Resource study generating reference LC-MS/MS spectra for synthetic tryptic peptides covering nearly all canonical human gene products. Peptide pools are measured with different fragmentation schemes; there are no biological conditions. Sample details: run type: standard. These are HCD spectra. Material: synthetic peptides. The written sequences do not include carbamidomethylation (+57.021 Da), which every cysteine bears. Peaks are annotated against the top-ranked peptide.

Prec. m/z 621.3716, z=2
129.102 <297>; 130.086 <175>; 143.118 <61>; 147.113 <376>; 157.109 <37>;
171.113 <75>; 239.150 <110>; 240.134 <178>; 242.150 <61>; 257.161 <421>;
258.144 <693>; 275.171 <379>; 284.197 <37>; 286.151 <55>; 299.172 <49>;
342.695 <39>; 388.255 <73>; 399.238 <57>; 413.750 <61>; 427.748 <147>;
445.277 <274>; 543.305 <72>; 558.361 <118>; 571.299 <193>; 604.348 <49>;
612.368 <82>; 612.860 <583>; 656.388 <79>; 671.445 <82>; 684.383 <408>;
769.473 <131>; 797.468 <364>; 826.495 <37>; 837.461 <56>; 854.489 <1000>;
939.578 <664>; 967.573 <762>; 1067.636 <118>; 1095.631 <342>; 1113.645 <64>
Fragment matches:
- y1+, 147.113
- y2+, 275.171
- y3+, 388.255
- y4+, 445.277
- y5+, 558.361
- y6+, 671.445
- b2+, 286.151
- b4+, 571.299
- b5+, 684.383
- b5++, 342.695
- b6+, 797.468
- b6++, 399.238
- b7+, 854.489
- b7++, 427.748
- b8+, 967.573
- b9+, 1095.631
- y1-H2O+, 129.102
- y1-NH3+, 130.086
- y2-H2O+, 257.161
- y2-NH3+, 258.144
- b7-NH3+, 837.461
- a4+, 543.305
- a5+, 656.388
- a6+, 769.473
- a7+, 826.495
- a8+, 939.578
- a9+, 1067.636
- parent-H2O++, 612.368
- parent-NH3++, 612.860
- LG-CO internal, 143.118
- LG internal, 171.113
- IQ internal, 242.150
- LLG internal, 284.197
- GIQ internal, 299.172
Plausible peptides:
1. REWVLLGIQK: 99%
Elemental formula: C58H96N16O14; Precursor error: -0.4 ppm; Intensity explained: 94%; Cleavages seen: 7 of 9; Precursor neutral mass: 1240.729 Da